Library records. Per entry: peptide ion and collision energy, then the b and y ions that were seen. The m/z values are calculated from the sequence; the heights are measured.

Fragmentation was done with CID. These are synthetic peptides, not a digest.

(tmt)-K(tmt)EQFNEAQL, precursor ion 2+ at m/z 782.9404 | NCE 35
-----
717.3931;100 (b8 2+),
653.3638;51 (b7 2+),
617.8452;49 (b6 2+),
553.3240;16 (b5 2+),
1305.7203;7 (b7),
496.3025;3 (b4 2+),
587.4281;3 (b1),
844.5293;3 (b3),
991.5977;3 (b4),
1105.6406;3 (b5),
1234.6832;3 (b6)
-----

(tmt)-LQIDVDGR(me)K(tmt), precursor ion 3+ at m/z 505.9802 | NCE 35
-----
302.2106;100 (y3 2+),
913.5192;37 (b6),
409.2583;34 (y5 2+),
699.4238;26 (b4),
376.2757;6 (y1),
471.3128;3 (b2),
343.2543;2 (b1),
587.3431;2 (y8 2+),
570.8323;1 (b8 2+),
584.3969;1 (b3),
798.4922;1 (b5)
-----

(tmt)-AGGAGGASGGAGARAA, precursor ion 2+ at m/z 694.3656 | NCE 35
-----
614.3232;100 (b14 2+),
671.3674;71 (b7),
649.8418;66 (b15 2+),
902.4438;43 (y12),
600.3303;37 (b6),
1087.5239;32 (y15),
630.3318;31 (y8),
758.3994;30 (b8),
486.2874;27 (b4),
543.3088;21 (b5),
872.4424;21 (b10),
1030.5024;21 (y14),
943.4795;20 (b11),
415.2502;18 (b3),
717.3638;17 (y9),
1000.5009;14 (b12),
1071.5381;14 (b13),
358.2288;13 (b2),
845.4224;13 (y11),
815.4209;12 (b9),
973.4810;11 (y13),
301.2073;10 (b1),
573.3104;9 (y7),
788.4009;9 (y10),
516.2889;8 (y6),
544.2656;7 (y15 2+),
445.2518;4 (y5),
487.2441;4 (y13 2+),
359.1855;3 (y9 2+),
388.2303;3 (y4),
515.7549;3 (y14 2+),
1227.6392;1 (b14)
-----

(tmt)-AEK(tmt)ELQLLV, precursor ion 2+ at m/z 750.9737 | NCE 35
-----
635.8922;100 (b7 2+),
579.3502;66 (b6 2+),
692.4342;64 (b8 2+),
515.3209;9 (b5 2+),
458.7788;8 (b4 2+),
301.2073;4 (b1),
430.2499;4 (b2),
1071.6975;4 (y7),
1029.6345;3 (b5),
1157.6930;3 (b6),
344.2544;2 (y3),
585.3970;2 (y5),
916.5504;2 (b4),
1200.7401;1 (y8),
1270.7771;1 (b7)
-----

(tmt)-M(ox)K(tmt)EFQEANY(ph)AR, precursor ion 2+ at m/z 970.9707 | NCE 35
-----
931.3669;100 (y7),
674.2657;20 (y5),
1078.4353;16 (y8),
1267.6757;12 (b6),
863.5061;9 (b3),
803.3083;6 (y6),
1138.6331;6 (b5),
782.8716;5 (y10 2+),
603.2286;4 (y4),
734.4635;4 (b2),
883.9149;4 (b10 2+),
1010.5745;4 (b4),
1766.8225;4 (b10),
1207.4779;3 (y9),
1564.7358;3 (y10),
489.1857;2 (y3),
1338.7128;2 (b7),
1452.7557;2 (b8),
726.8815;1 (b8 2+),
848.3963;1 (b9 2+),
1695.7854;1 (b9)
-----

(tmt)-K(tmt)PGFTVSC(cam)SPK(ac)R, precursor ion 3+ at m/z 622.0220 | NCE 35
-----
776.3719;100 (y6),
845.4736;86 (b11 2+),
588.3631;78 (b7 2+),
495.3128;75 (b5 2+),
587.4281;73 (b1),
711.8944;68 (b9 2+),
544.8470;66 (b6 2+),
1277.6307;49 (y11),
294.2177;41 (b1 2+),
444.7890;41 (b4 2+),
590.7926;41 (y10 2+),
689.3399;41 (y5),
529.3093;35 (y4),
875.4404;34 (y7),
668.3784;25 (b8 2+),
976.4880;25 (y8),
639.3190;24 (y11 2+),
442.2773;17 (y3),
371.2548;16 (b3 2+),
1088.6869;12 (b6),
345.2245;11 (y2),
760.4208;10 (b10 2+),
488.7477;8 (y8 2+),
741.5023;8 (b3),
562.2819;7 (y9 2+),
989.6184;7 (b5),
888.5707;5 (b4),
1123.5564;5 (y9),
342.7441;4 (b2 2+),
684.4809;4 (b2),
1180.5779;4 (y10),
388.6896;3 (y6 2+),
175.1190;2 (y1),
438.2238;2 (y7 2+),
1175.7189;2 (b7),
1335.7495;1 (b8),
1422.7815;1 (b9)
-----

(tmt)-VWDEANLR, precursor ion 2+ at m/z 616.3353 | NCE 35
-----
602.3256;100 (y5),
630.3448;98 (b3),
903.4319;40 (y7),
759.3875;33 (b4),
473.2831;29 (y4),
944.4675;23 (b6),
329.2386;21 (b1),
1057.5516;17 (b7),
301.6665;12 (y5 2+),
830.4246;11 (b5),
515.3179;9 (b2),
717.3526;9 (y6),
359.1799;4 (y6 2+),
175.1190;3 (y1),
288.2030;2 (y2),
402.2459;1 (y3)
-----

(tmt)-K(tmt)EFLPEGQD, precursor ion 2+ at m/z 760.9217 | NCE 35
-----
976.6232;100 (b4),
694.4030;89 (b8 2+),
601.8629;80 (b6 2+),
545.2202;59 (y5),
488.8152;30 (b4 2+),
863.5391;28 (b3),
630.3737;21 (b7 2+),
716.4707;14 (b2),
658.3043;8 (y6),
587.4281;7 (b1),
537.3416;6 (b5 2+),
1202.7185;4 (b6),
1259.7400;4 (b7),
319.1248;2 (y3),
805.3727;1 (y7)
-----